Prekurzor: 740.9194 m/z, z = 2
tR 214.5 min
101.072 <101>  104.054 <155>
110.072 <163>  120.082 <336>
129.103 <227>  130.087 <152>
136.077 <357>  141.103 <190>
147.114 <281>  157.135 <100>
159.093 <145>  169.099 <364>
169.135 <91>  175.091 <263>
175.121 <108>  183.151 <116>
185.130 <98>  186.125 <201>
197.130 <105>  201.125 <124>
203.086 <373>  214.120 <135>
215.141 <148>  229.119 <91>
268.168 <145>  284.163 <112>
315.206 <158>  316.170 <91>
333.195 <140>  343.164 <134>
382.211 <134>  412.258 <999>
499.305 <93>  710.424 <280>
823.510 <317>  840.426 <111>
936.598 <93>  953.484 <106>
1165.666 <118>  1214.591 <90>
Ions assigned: 104.054 immonium M, 129.103 y1-18, 130.087 y1-17, 141.103 int(PA-28), 147.114 y1, 157.135 int(AL-28), 169.099 int(PA), 175.091 a2, 185.130 int(AL), 201.125 y2-17, 203.086 b2, 229.119 int(LD), 315.206 y3, 316.170 b3, 343.164 int(LDN), 412.258 y4, 710.424 y7, 823.510 y8, 936.598 y9, 1165.666 y11
Interpretation: MALDNLLANLPPAK (0.99)
PTMs: none | Molecular formula: C66H113N17O19S | Intensity explained: 61% | Protein's organism: Homo sapiens | Precursor neutral mass: 1479.824 Da | Order not fixed by the main ion series: M1-A2, D4-N5, A8-L10, P12-A13

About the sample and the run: The material is from Homo sapiens. Sample details: material: cell line; strain: IOSE397. Digested with trypsin. Fragmentation by HCD.